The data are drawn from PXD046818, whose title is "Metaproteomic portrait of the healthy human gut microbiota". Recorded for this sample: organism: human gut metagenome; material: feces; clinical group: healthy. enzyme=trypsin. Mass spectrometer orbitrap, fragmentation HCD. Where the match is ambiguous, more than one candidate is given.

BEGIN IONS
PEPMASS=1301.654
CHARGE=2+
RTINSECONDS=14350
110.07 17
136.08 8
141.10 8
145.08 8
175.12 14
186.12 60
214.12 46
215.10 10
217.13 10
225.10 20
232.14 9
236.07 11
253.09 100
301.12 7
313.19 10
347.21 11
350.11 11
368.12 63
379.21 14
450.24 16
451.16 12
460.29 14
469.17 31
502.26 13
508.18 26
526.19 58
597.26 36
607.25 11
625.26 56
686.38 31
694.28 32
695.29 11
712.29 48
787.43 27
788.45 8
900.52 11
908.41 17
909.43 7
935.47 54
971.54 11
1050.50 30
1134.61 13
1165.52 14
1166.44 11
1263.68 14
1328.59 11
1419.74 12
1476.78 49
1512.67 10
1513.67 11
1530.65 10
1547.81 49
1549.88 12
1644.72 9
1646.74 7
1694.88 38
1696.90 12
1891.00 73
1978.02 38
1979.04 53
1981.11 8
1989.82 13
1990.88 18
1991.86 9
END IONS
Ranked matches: {"DHDTGVSPVFAGGVEYAITPEIATR": 0.99}
Chemical formula: C115H176N30O39
Monoisotopic mass: 2601.2711 Da
Share of listed intensity explained: 70%
Precursor neutral mass: 2601.293 Da
Peak labels:
* 253.09 = b2+
* 1891.00 = y18+
* 368.12 = b3+
* 526.19 = b5+
* 625.26 = b6+
* 1979.04 = y19+ 13C
* 1476.78 = y14+
* 1547.81 = y15+
* 712.29 = b7+
* 214.12 = internal-GGV
* 1694.88 = y16+
* 1978.02 = y19+
* 597.26 = a6+
* 694.28 = b7-H2O+
* 469.17 = b4+
* 686.38 = y6+
* 787.43 = y7+
* 508.18 = b5-H2O+
* 225.10 = a2+
* 908.41 = b9+
* 110.07 = H immonium
* 460.29 = y4+
* 1165.52 = b12-H2O+
* 175.12 = y1+
* 1134.61 = y10+
* 1419.74 = y13+
* 451.16 = b4-H2O+
* 607.25 = b6-H2O+
* 971.54 = y9+
* 900.52 = y8+
* 347.21 = y3+
* 350.11 = b3-H2O+
* 136.08 = Y immonium